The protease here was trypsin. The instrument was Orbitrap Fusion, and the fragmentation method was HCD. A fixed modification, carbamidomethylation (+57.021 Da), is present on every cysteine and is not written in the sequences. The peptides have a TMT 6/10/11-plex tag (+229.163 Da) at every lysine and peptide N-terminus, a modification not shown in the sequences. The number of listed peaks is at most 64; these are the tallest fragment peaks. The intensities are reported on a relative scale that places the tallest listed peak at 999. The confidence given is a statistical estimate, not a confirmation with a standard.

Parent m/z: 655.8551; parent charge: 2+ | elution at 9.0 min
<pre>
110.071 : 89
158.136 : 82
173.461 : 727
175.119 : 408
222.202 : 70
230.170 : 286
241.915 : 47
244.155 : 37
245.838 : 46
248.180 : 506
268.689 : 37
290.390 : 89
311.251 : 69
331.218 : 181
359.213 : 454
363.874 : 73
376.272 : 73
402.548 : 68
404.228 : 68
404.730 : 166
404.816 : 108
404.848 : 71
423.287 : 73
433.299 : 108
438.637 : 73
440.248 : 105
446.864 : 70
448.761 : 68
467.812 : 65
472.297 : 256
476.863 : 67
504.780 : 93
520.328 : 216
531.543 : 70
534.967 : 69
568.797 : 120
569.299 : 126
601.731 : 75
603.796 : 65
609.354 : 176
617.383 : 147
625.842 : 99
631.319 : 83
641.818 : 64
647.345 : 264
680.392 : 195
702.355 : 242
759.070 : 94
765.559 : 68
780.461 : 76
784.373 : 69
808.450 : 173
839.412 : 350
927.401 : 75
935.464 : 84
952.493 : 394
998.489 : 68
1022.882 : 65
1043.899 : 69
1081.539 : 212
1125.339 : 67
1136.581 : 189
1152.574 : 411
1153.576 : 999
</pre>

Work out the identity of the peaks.
359.213,b1
175.119,y1
952.493,y8
839.412,y7
230.170,whole tag
647.345,precursor-NH3++
472.297,b2
702.355,y6
680.392,b4
1136.581,b8
331.218,a1
609.354,b3
808.450,b5
404.730,b5++
569.299,b8++ 13C
568.797,b8++
440.248,b6++
110.071,immonium H
935.464,y8-NH3
631.319,y5
780.461,a5

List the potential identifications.
#1 ELHAQAQER, probability 99%

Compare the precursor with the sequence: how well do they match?
The calculated m/z equals 655.8544; accordingly, the error equals +1.1 ppm.